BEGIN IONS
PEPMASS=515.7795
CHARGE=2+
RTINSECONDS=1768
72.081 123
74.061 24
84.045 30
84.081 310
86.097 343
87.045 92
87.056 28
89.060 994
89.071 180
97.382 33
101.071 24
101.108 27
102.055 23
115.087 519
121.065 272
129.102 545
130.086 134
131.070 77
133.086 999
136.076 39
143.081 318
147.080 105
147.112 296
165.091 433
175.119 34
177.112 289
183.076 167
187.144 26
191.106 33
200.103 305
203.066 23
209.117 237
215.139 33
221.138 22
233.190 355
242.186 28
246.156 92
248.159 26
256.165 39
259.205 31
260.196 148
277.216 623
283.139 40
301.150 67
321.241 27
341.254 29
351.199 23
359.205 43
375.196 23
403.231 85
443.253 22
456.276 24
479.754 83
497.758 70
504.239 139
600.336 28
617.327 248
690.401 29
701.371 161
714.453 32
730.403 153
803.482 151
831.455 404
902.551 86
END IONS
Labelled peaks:
| m/z | ion |
|---|---|
| 175.119 | y1 |
| 246.156 | y2 |
| 375.196 | y3 |
| 504.239 | y4 |
| 617.327 | y5 |
| 730.403 | y6 |
| 831.455 | y7 |
| 200.103 | b2 |
| 301.150 | b3 |
| 183.076 | b2-NH3 |
| 283.139 | b3-H2O |
| 74.061 | T immonium |
| 84.045 | E-H2O immonium |
| 86.097 | L/I immonium |
| 101.071 | Q immonium |
| 102.055 | E immonium |
Top hit: AQTLLEEAR
ID confidence: 99%
Matched intensity: 20%; Cleavages seen: 7 of 8; Protein match: BEM1-interacting protein 1 (BOI1, P38041); Protein positions: 917-925; Measured neutral mass: 1029.544 Da

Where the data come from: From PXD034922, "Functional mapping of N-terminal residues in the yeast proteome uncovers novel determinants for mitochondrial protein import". Taxonomy: Saccharomyces cerevisiae. Sample details: strain: BY4741; material: cells; genotype: ARD1-protein A tagged; treatment: bait Ard1p (NatA); extract: IgG affinity purification of translating ribosomes (sel-TRAP). Digested with trypsin. MS instrument: Q Exactive | fragmentation: HCD.